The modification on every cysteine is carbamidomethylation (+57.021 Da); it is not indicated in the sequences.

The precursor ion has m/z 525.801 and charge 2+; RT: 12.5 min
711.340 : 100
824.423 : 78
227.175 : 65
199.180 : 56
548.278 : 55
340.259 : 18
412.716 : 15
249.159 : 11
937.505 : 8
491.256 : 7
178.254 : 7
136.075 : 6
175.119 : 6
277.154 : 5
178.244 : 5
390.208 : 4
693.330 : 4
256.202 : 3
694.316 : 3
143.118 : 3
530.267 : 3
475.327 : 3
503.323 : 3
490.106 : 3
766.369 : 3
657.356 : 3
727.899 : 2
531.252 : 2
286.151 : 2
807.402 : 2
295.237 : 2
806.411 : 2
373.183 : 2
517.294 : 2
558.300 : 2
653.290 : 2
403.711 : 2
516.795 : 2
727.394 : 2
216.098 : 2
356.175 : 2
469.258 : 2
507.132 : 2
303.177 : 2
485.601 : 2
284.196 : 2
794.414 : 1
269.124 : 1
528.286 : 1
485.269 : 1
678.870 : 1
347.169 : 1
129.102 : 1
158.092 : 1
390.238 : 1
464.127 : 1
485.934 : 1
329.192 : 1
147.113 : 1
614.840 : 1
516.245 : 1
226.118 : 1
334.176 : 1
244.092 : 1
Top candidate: LLIYGASSRA
Chance of being right: 0.99
Elemental formula: C47H79N13O14 | Share of listed intensity explained: 86% | Protein match: Immunoglobulin kappa variable 3-20 (IGKV3-20, P01619) | Residues: 67-76 | Taxon: Homo sapiens
Peak assignments:
ion	m/z
Y immonium	136.08
a2+	199.18
int GAS	216.10
b2+	227.18
int IY-CO	249.16
int IY	277.15
int IYG	334.18
b3+	340.26
y7-H2O++	347.17
y7++	356.18
int LIY	390.24
y8-H2O++	403.71
y8++	412.72
y9++	469.26
a4+	475.33
y5+	491.26
b4+	503.32
p-H2O++	516.80
p-H2O++ iso1	517.29
y6-H2O+	530.27
y6-NH3+	531.25
y6+	548.28
y7-H2O+	693.33
y7-NH3+	694.32
y7+	711.34
y8-H2O+	806.41
y8-NH3+	807.40
y8+	824.42
y9+	937.51

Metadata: Sample organism: Homo sapiens. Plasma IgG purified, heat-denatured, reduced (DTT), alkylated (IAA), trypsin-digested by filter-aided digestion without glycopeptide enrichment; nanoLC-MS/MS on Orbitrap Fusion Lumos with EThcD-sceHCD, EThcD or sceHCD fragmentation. Recorded for this sample: material: blood plasma IgG; clinical group: healthy control. The sample was digested using trypsin. For these measurements the instrument was Orbitrap Fusion Lumos and fragmentation was done by HCD.